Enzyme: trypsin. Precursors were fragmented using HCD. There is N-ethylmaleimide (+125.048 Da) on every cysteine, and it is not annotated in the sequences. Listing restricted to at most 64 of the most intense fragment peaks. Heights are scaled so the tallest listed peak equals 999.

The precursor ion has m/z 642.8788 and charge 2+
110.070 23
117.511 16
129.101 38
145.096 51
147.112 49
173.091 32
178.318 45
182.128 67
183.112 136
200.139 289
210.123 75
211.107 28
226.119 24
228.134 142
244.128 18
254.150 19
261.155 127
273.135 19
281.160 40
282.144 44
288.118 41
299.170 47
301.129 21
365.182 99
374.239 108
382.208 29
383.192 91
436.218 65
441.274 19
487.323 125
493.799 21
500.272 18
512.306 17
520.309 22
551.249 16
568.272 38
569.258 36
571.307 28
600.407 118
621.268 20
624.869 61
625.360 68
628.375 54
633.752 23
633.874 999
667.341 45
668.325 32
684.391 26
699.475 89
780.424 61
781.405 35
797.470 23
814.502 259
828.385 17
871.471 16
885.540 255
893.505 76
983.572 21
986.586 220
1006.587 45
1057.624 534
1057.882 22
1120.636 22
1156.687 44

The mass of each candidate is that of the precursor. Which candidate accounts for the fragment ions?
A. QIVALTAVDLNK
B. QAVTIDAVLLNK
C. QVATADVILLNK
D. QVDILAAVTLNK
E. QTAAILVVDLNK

Option C. Counting the matched b and y ions gives 4 for A, 9 for B, 14 for C, 6 for D and 4 for E.

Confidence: 0.99
Fragment annotation: 129.101 [y(1)-H2O], 145.096 [int. AT-CO], 147.112 [y(1)], 173.091 [int. AT], 200.139 [a(2)], 210.123 [b(2)-H2O], 211.107 [b(2)-NH3], 228.134 [b(2)], 244.128 [y(2)-NH3], 261.155 [y(2)], 281.160 [b(3)-H2O], 282.144 [b(3)-NH3], 288.118 [int. TAD], 299.170 [b(3)], 374.239 [y(3)], 382.208 [b(4)-H2O], 383.192 [b(4)-NH3], 487.323 [y(4)], 493.799 [y(9)^2], 520.309 [y(10)-H2O^2], 568.272 [b(6)-H2O], 569.258 [b(6)-NH3], 600.407 [y(5)], 633.874 [precursor-H2O^2], 667.341 [b(7)-H2O], 668.325 [b(7)-NH3], 699.475 [y(6)], 780.424 [b(8)-H2O], 781.405 [b(8)-NH3], 797.470 [y(7)-NH3], 814.502 [y(7)], 885.540 [y(8)], 893.505 [b(9)-H2O], 986.586 [y(9)], 1006.587 [b(10)-H2O], 1057.624 [y(10)], 1120.636 [b(11)-H2O], 1156.687 [y(11)]